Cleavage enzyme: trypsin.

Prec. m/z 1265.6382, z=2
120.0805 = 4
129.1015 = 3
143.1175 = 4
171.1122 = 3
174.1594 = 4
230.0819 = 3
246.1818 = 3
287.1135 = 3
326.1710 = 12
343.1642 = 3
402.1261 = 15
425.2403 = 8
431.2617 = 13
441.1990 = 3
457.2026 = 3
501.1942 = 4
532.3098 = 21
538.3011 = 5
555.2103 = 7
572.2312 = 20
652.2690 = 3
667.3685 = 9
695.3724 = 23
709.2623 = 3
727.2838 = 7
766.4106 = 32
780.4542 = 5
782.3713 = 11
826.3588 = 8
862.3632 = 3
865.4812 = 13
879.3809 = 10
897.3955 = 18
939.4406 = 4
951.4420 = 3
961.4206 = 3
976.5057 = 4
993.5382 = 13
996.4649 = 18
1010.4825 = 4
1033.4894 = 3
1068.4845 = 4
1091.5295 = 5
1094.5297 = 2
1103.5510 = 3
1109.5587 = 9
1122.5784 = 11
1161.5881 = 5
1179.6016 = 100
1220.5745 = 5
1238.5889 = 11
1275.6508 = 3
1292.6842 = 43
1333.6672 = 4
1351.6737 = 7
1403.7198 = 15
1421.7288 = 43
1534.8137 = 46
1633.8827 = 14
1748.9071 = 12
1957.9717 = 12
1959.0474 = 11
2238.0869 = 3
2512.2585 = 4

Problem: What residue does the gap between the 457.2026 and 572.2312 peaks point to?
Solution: Peak-to-peak difference 115.0286; matches aspartate (D), residue mass 115.0269.

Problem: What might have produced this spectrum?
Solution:
* AVGDNDPLDVLEIGEQVAYTGQVK (prob. 99%)

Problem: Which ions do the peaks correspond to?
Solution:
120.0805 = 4 [n/a]
129.1015 = 3 [y(1)-H2O]
143.1175 = 4 [a(2)]
171.1122 = 3 [b(2)]
174.1594 = 4 [n/a]
230.0819 = 3 [n/a]
246.1818 = 3 [y(2)]
287.1135 = 3 [n/a]
326.1710 = 12 [internal-DPL]
343.1642 = 3 [b(4)]
402.1261 = 15 [internal-GDND]
425.2403 = 8 [internal-PLDV]
431.2617 = 13 [y(4)]
441.1990 = 3 [internal-DPLD]
457.2026 = 3 [b(5)]
501.1942 = 4 [n/a]
532.3098 = 21 [y(5)]
538.3011 = 5 [n/a]
555.2103 = 7 [b(6)-NH3]
572.2312 = 20 [b(6)]
652.2690 = 3 [n/a]
667.3685 = 9 [internal-PLDVLE]
695.3724 = 23 [y(6)]
709.2623 = 3 [n/a]
727.2838 = 7 [n/a]
766.4106 = 32 [y(7)]
780.4542 = 5 [n/a]
782.3713 = 11 [b(8)]
826.3588 = 8 [n/a]
862.3632 = 3 [n/a]
865.4812 = 13 [y(8)]
879.3809 = 10 [b(9)-H2O]
897.3955 = 18 [b(9)]
939.4406 = 4 [n/a]
951.4420 = 3 [n/a]
961.4206 = 3 [n/a]
976.5057 = 4 [y(9)-NH3]
993.5382 = 13 [y(9)]
996.4649 = 18 [b(10)]
1010.4825 = 4 [n/a]
1033.4894 = 3 [n/a]
1068.4845 = 4 [n/a]
1091.5295 = 5 [b(11)-H2O]
1094.5297 = 2 [n/a]
1103.5510 = 3 [n/a]
1109.5587 = 9 [b(11)]
1122.5784 = 11 [y(10)]
1161.5881 = 5 [y(11)-H2O]
1179.6016 = 100 [y(11)]
1220.5745 = 5 [b(12)-H2O]
1238.5889 = 11 [b(12)]
1275.6508 = 3 [y(12)-NH3]
1292.6842 = 43 [y(12)]
1333.6672 = 4 [b(13)-H2O]
1351.6737 = 7 [b(13)]
1403.7198 = 15 [y(13)-H2O]
1421.7288 = 43 [y(13)]
1534.8137 = 46 [y(14)]
1633.8827 = 14 [y(15)]
1748.9071 = 12 [y(16)]
1957.9717 = 12 [n/a]
1959.0474 = 11 [y(18)]
2238.0869 = 3 [n/a]
2512.2585 = 4 [n/a]

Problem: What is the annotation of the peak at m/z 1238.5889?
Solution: The ion observed at m/z 1238.5889 is b(12). It represents the first 12 residues (AVGDNDPLDVLE), charge 1+.